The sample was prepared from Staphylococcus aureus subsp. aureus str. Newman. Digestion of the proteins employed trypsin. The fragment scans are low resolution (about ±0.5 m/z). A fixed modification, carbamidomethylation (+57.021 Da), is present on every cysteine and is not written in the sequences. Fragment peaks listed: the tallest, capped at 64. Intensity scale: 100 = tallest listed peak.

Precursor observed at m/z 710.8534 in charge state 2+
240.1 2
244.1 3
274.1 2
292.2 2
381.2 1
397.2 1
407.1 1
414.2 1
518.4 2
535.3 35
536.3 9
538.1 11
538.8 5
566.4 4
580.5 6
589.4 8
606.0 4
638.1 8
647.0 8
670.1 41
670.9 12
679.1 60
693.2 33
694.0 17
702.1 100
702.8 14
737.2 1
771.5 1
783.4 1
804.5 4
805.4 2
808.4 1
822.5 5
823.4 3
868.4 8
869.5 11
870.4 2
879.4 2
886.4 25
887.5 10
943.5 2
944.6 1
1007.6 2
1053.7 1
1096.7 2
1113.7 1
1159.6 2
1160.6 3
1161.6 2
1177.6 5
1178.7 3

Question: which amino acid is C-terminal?
K (lysine).

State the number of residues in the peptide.
Length: 12 residues.

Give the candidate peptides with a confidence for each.
QREPLM(+15.99)DGPHPK, probability 99%

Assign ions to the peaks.
244.1 is y2 | 518.4 is y5-NH3 | 535.3 is y5 | 536.3 is y5 isotope | 589.4 is b10++ | 638.1 is b11++ or y11-H2O++ | 647.0 is y11++ | 702.1 is precursor-H2O++ | 868.4 is b7-H2O | 869.5 is b7-NH3 | 870.4 is b7-NH3 isotope | 886.4 is b7 | 887.5 is b7 isotope | 1007.6 is y9 | 1160.6 is b10-NH3 | 1161.6 is b10-NH3 isotope | 1177.6 is b10 | 1178.7 is b10 isotope

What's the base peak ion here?
What appears at m/z 702.1 is precursor-H2O++, namely the whole peptide after loss of water.